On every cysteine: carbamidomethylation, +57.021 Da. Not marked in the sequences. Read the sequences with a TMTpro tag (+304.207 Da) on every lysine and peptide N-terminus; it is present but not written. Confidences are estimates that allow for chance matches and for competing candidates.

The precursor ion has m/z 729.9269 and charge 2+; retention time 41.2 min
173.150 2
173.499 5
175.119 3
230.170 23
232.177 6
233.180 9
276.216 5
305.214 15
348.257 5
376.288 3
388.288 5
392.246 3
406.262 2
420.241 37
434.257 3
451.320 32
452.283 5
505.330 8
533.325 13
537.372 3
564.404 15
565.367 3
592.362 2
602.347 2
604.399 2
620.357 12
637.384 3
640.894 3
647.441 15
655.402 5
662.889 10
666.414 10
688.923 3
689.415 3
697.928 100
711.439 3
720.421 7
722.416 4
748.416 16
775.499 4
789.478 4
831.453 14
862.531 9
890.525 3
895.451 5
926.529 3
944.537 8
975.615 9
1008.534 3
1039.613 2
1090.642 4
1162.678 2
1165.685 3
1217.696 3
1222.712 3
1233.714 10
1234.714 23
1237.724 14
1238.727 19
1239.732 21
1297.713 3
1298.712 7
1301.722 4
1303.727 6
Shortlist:
  DLSQM[+15.9949]LK [high]
  DLSQM[+15.9949]IK [very low]
The sequence fits with Ile and with Leu.
Precursor error: -1.1 ppm | Share of listed intensity explained: 57% | Bonds covered: 6 of 6 | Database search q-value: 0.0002
Peaks accounted for for the first candidate:
305.214 → cleaved tag
392.246 → a1
420.241 → b1
451.320 → y1
505.330 → a2
533.325 → b2
564.404 → y2
592.362 → a3
602.347 → b3-18
620.357 → b3
647.441 → y3-64
697.928 → parent-64^2+
711.439 → y3
720.421 → a4
748.416 → b4
775.499 → y4-64
831.453 → b5-64
862.531 → y5-64
895.451 → b5
926.529 → y5
944.537 → b6-64
975.615 → y6-64
1008.534 → b6
1039.613 → y6

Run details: Taxonomy: Rattus norvegicus. Experimental condition: material: whole brain. Proteolysis: trypsin. MS instrument: Orbitrap Fusion | fragmentation: HCD.